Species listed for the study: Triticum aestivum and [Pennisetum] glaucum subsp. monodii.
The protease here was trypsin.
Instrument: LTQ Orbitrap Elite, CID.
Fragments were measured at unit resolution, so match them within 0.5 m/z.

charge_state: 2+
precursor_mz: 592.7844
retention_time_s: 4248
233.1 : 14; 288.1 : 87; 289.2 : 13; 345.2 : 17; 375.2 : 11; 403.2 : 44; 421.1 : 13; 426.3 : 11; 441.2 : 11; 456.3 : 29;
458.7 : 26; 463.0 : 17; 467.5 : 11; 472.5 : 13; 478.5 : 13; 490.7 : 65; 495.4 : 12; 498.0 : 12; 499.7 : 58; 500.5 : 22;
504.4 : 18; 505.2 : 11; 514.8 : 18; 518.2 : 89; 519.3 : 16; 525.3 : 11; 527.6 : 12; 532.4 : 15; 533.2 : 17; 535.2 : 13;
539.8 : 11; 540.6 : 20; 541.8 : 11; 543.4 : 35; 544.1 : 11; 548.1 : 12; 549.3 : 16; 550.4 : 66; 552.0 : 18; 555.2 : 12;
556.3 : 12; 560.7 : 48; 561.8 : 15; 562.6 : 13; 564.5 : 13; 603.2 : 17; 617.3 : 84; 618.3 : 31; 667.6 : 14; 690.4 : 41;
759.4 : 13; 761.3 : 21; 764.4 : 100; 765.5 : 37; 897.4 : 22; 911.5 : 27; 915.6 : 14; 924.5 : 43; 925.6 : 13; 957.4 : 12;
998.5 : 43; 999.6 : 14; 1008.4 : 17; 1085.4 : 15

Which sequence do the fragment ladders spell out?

At charge 2+, a precursor m/z of 592.7844 gives a neutral mass of 1183.554 Da.

y ladder, starting at 19.018 for water plus a proton, read from the C-terminus:
y2 288.1: +269.1 = possibly L/I + R
y3 403.2: +115.1 = D
y4 518.2: +115.0 = D
y5 617.3: +99.1 = V
y6 764.4: +147.1 = F
y7 911.5: +147.1 = a gap consistent with F, or M(+15.99)
y8 998.5: +87.0 = S
y9 1085.4: +86.9 = S
Last y -> MH+ (whole peptide): 99.2 = V

b ions read from the N-terminal end; the starting point is a proton (1.007):
b 421.1: +420.1 = a gap (residues unknown)
b 897.4: +476.3 = a gap (residues unknown)
What is left from the last b ion to MH+ less water: 269.2 = possibly L/I + R

These steps get as far as VSS[147.1]FVDD[269.1], leaving the gaps open.

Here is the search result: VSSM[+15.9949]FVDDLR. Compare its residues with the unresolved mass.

- M[+15.9949]: calculated 147.035, observed 147.1
- LR: calculated 269.185, observed 269.1
Its calculated mass is 1183.554 Da, and the precursor gives 1183.554.

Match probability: 99%
Identified fragments:
y2	288.1
y3	403.2
y4	518.2
y5	617.3
y6	764.4
y7	911.5
y7^2+	456.3
y8	998.5
y8^2+	499.7
y9	1085.4
y9^2+	543.4
b4	421.1
b8	897.4
y4 iso1	519.3
y5 iso1	618.3
y6 iso1	765.5
y8 iso1	999.6